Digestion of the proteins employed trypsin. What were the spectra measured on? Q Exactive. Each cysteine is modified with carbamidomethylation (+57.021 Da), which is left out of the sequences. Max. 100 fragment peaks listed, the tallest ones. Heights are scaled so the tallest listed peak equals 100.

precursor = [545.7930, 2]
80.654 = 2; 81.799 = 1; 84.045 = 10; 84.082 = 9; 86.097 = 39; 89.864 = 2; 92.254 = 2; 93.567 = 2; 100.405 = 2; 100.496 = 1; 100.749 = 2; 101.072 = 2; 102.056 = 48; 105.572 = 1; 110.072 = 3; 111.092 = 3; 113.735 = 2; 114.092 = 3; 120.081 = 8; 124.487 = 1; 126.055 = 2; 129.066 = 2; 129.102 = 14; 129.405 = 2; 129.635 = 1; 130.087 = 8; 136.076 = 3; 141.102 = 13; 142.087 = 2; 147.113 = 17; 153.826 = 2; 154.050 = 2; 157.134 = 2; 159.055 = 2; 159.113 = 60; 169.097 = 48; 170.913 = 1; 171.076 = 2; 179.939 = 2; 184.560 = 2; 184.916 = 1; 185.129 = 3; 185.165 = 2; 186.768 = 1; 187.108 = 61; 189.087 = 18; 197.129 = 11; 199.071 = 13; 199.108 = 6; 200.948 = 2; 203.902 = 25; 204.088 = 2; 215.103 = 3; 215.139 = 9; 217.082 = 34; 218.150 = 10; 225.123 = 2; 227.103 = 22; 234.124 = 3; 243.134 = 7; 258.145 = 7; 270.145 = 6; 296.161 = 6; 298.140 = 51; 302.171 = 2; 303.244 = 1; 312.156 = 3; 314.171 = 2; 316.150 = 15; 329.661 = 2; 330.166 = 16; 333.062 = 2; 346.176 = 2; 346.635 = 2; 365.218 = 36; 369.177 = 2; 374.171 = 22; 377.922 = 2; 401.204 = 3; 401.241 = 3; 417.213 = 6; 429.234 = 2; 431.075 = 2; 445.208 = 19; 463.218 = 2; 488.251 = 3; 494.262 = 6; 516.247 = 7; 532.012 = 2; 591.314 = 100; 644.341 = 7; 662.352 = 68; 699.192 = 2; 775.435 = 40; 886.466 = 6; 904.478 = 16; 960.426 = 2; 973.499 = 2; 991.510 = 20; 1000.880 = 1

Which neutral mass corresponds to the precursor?
The value is 1089.571 Da, the product of (m/z − 1.00728) and 2.

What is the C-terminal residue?
Lysine (K)

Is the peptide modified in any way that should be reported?
No, there is none to report.

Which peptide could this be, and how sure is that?
VSEIAPEFAK
Estimated confidence: confident

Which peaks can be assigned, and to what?
84.045	Imm-E-H2O
84.082	Imm-K-NH3
86.097	Imm-L/I
102.056	Imm-E
120.081	Imm-F
129.102	y1-H2O
130.087	y1-NH3
147.113	y1
157.134	internal-IA-CO
159.113	a2
169.097	b2-H2O
185.129	internal-IA
187.108	b2
189.087	internal-SE-CO
199.071	internal-SE-H2O
199.108	internal-PE-CO
215.139	internal-EI-CO
217.082	internal-SE
218.150	y2
225.123	internal-EI-H2O
227.103	internal-PE
243.134	internal-EI
296.161	y5++
298.140	b3-H2O
312.156	internal-SEI-H2O
314.171	internal-EIA
316.150	b3
330.166	internal-SEI
365.218	y3
374.171	internal-PEF
401.204	internal-SEIA
401.241	a4
429.234	b4
445.208	internal-APEF
494.262	y4
591.314	y5
644.341	y6-H2O
662.352	y6
775.435	y7
886.466	y8-H2O
904.478	y8
973.499	y9-H2O
991.510	y9

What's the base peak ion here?
Peak m/z 591.314 -> y5: the last 5 residues (PEFAK), charge 1+.